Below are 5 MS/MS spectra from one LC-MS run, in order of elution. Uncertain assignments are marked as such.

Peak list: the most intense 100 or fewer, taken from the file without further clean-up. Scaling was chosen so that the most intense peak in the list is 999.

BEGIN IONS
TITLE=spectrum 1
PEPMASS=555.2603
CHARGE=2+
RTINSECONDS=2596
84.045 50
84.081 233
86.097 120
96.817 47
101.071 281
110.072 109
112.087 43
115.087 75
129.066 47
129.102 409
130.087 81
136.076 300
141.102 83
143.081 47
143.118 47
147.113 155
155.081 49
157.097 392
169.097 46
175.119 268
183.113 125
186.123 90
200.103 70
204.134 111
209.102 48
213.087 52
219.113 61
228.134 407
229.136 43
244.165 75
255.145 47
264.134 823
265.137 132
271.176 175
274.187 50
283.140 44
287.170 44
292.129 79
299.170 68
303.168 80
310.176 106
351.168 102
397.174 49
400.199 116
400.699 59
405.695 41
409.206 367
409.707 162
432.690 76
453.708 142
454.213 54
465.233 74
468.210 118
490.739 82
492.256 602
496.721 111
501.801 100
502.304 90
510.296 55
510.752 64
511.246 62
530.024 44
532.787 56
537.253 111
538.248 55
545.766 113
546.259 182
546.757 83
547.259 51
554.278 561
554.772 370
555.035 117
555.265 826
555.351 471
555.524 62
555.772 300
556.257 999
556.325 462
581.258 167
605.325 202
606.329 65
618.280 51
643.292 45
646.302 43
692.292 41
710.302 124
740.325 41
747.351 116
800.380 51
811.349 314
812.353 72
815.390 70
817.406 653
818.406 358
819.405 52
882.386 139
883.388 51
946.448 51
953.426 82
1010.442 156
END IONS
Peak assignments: 147.113 -> y(1), 581.258 -> y(4), 710.302 -> y(5), 811.349 -> y(6), 882.386 -> y(7), 953.426 -> y(8), 1010.442 -> y(9), 157.097 -> b(2), 228.134 -> b(3), 299.170 -> b(4), 130.087 -> y(1)-NH3, 646.302 -> y(5)-CH4SO, 692.292 -> y(5)-H2O, 747.351 -> y(6)-CH4SO, 397.174 -> y(6)-H2O++, 432.690 -> y(7)-H2O++, 468.210 -> y(8)-H2O++, 946.448 -> y(9)-CH4SO, 496.721 -> y(9)-H2O++, 511.246 -> b(6)-H2O, 129.102 -> a(2), 271.176 -> a(4), 546.259 -> parent-H2O++, 200.103 -> internal GAA, 84.045 -> imm(E-H2O), 84.081 -> imm(K-NH3), 229.136 -> b(3) M+1, 546.757 -> parent-H2O++ M+1, 547.259 -> parent-H2O++ M+2, 812.353 -> y(6) M+1, 883.388 -> y(7) M+1
Top hit: VGAATETE(+57.02)M(+15.99)K [70%]

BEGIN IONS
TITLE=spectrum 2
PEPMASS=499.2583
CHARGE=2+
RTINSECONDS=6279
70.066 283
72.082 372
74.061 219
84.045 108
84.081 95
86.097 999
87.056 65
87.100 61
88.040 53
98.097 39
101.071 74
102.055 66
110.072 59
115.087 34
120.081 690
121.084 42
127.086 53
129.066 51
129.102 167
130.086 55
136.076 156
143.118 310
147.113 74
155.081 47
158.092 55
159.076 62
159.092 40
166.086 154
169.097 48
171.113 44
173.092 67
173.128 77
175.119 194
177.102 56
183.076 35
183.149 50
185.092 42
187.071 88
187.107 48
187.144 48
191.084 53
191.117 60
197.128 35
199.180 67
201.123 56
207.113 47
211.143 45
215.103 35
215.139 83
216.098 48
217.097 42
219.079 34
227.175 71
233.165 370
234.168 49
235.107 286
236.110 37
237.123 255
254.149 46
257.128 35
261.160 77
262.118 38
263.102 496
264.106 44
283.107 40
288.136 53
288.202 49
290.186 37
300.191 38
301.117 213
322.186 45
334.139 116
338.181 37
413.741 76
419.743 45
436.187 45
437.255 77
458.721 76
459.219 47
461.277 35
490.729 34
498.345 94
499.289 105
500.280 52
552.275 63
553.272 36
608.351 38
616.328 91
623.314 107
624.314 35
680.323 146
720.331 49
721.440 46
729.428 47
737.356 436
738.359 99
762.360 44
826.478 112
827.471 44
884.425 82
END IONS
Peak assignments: 175.119 -> y(1), 338.181 -> y(2), 552.275 -> y(4), 623.314 -> y(5), 737.356 -> y(6), 884.425 -> y(7), 261.160 -> b(2), 158.092 -> y(1)-NH3, 720.331 -> y(6)-NH3, 233.165 -> a(2), 72.082 -> imm(V), 86.097 -> imm(L/I), 87.056 -> imm(N), 88.040 -> imm(D), 120.081 -> imm(F), 136.076 -> imm(Y), 87.100 -> imm(L/I) M+1, 121.084 -> imm(F) M+1, 234.168 -> a(2) M+1, 624.314 -> y(5) M+1, 738.359 -> y(6) M+1
Top hit: LFNADVYR [95%]
Elemental formula: C46H68N12O13
Monoisotopic mass: 996.5029 Da
Error: -0.8 ppm
Explained intensity: 39%
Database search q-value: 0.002
Order not fixed by the main ion series: D5-V6

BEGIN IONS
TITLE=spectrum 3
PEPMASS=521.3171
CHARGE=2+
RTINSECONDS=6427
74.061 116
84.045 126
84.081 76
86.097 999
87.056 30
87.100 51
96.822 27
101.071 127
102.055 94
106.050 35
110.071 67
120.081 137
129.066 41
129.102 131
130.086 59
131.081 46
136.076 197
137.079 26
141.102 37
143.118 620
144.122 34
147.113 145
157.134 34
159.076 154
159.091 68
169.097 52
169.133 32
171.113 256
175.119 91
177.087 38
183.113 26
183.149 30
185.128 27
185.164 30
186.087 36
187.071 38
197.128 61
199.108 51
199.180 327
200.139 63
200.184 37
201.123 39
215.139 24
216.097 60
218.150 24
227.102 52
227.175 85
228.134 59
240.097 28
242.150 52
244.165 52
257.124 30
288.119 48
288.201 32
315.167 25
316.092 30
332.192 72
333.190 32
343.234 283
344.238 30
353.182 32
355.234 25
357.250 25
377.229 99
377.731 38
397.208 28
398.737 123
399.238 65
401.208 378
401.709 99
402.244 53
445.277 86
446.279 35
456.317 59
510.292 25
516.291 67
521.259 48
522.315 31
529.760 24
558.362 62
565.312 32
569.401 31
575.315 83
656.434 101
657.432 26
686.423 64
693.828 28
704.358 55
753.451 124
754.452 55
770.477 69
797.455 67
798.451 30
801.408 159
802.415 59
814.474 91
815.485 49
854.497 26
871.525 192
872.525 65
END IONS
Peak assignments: no assignments
Top hit: unassigned

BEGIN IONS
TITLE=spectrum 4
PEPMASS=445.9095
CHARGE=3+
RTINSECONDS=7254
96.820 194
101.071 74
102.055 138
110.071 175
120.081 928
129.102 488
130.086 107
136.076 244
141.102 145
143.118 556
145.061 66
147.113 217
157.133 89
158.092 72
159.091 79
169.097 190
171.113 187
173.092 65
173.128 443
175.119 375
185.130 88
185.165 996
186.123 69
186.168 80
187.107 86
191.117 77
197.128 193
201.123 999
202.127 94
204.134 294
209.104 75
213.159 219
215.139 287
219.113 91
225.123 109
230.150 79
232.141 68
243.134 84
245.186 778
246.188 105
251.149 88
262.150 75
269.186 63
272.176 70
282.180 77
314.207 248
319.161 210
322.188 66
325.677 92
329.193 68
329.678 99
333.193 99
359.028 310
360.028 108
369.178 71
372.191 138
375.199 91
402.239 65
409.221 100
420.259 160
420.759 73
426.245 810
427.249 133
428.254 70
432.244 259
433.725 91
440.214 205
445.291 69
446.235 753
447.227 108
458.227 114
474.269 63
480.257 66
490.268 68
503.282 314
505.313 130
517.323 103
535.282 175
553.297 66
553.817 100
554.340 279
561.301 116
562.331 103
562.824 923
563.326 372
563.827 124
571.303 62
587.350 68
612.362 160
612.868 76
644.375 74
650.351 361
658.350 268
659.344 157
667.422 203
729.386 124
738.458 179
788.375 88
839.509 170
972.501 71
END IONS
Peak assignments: no assignments
Top hit: none found

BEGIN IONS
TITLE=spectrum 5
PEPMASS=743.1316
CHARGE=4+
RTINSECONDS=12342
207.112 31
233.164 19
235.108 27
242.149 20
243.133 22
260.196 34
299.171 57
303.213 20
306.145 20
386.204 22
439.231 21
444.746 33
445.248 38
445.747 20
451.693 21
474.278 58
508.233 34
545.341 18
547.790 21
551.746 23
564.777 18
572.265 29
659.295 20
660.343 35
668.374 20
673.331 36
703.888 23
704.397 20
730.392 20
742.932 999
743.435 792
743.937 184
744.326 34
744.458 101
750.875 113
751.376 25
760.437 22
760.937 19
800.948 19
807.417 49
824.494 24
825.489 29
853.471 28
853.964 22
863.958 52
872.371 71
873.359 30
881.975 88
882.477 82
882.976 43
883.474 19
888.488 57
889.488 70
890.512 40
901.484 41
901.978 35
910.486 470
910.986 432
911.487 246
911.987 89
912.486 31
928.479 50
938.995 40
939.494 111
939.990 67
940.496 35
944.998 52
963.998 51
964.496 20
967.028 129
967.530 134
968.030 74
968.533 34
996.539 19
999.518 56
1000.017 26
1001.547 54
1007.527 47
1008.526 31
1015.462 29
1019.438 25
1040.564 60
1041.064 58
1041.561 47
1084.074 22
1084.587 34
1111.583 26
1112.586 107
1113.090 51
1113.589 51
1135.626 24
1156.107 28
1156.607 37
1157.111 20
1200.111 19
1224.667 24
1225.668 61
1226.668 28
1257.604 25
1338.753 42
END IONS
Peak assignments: 303.213 -> y(2), 474.278 -> y(4), 660.343 -> y(6), 1007.527 -> y(9), 1135.626 -> y(10), 668.374 -> y(12)++, 703.888 -> y(13)++, 760.437 -> y(14)++, 853.471 -> y(16)++, 881.975 -> y(17)++, 910.486 -> y(18)++, 967.028 -> y(19)++, 1040.564 -> y(20)++, 1084.074 -> y(21)++, 1112.586 -> y(22)++, 1156.107 -> y(23)++, 299.171 -> b(3), 386.204 -> b(4), 572.265 -> b(6), 659.295 -> b(7), 901.484 -> y(18)-H2O++, 439.231 -> b(5)-H2O, 872.371 -> b(10)-H2O, 1019.438 -> b(11)-H2O, 207.112 -> internal SF-CO, 235.108 -> internal SF, 243.133 -> internal EL, 760.937 -> y(14)++ M+1, 882.477 -> y(17)++ M+1, 882.976 -> y(17)++ M+2, 883.474 -> y(17)++ M+3, 901.978 -> y(18)-H2O++ M+1, 910.986 -> y(18)++ M+1, 911.487 -> y(18)++ M+2, 911.987 -> y(18)++ M+3, 967.530 -> y(19)++ M+1, 968.030 -> y(19)++ M+2, 968.533 -> y(19)++ M+3, 1008.526 -> y(9) M+1, 1041.064 -> y(20)++ M+1, 1041.561 -> y(20)++ M+2, 1113.090 -> y(22)++ M+1, 1113.589 -> y(22)++ M+2, 1156.607 -> y(23)++ M+1, 1157.111 -> y(23)++ M+2
Top hit: (+57.02)-AAVSADSSGSFIGGGELASLKSFIADGNKR [70%]

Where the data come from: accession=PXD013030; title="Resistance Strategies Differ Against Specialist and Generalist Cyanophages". The sample: organism: Synechococcus; treatment: cyanophage infection. Protease for the digest: trypsin. Instrument used: Q Exactive. Fragmentation used: HCD.